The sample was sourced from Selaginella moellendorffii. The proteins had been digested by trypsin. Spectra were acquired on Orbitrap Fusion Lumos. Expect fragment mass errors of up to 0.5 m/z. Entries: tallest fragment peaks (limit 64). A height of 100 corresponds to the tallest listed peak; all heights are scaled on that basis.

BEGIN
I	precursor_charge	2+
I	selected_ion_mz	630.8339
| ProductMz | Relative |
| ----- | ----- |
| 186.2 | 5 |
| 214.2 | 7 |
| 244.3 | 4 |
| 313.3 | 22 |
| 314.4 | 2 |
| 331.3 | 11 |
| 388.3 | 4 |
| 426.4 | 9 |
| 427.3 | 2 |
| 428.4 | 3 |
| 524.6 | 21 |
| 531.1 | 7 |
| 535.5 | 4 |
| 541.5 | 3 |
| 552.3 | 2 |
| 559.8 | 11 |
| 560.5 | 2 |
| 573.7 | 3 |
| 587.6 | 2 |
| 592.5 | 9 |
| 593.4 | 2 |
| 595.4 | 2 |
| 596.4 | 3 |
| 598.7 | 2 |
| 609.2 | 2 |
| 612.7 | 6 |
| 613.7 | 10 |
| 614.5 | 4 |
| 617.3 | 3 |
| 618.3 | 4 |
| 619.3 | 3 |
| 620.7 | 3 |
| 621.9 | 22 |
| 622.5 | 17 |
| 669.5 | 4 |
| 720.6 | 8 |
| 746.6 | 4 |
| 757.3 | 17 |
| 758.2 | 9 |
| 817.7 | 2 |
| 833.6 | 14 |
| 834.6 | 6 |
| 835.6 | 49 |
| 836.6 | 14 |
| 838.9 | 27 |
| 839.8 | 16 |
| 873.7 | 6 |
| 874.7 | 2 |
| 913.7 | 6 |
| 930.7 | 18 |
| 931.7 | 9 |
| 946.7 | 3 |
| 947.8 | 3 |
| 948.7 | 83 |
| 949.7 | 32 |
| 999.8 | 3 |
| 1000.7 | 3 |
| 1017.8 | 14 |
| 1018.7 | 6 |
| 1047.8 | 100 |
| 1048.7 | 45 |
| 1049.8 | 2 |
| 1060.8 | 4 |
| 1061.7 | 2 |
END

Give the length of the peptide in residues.
Residue count: 12.

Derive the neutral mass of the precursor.
1259.653 Da [(m/z − 1.00728) × 2].

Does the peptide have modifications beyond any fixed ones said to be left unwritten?
No, nothing to report.

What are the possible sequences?
NVVIDQGFGSPK
Assignment confidence: 0.99

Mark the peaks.
214.2 is b(2) | 244.3 is y(2) | 313.3 is b(3) | 331.3 is y(3) | 426.4 is b(4) | 427.3 is b(4) 13C | 524.6 is y(10)++ or b(5)-NH3 | 535.5 is y(5) | 541.5 is b(5) | 592.5 is y(6) | 593.4 is y(6) 13C | 621.9 is p-H2O++ | 669.5 is b(6) | 720.6 is y(7) | 835.6 is y(8) | 836.6 is y(8) 13C | 873.7 is b(8) | 874.7 is b(8) 13C | 913.7 is b(9)-NH3 | 930.7 is b(9) | 948.7 is y(9) | 949.7 is y(9) 13C | 999.8 is b(10)-H2O | 1000.7 is b(10)-NH3 | 1017.8 is b(10) | 1018.7 is b(10) 13C | 1047.8 is y(10) | 1048.7 is y(10) 13C

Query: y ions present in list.
y2, y3, y5, y6, y7, y8, y9 and y10.

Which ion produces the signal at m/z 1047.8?
The ion y(10) gives the peak at m/z 1047.8; it corresponds to the last 10 residues (VIDQGFGSPK), charge 1+.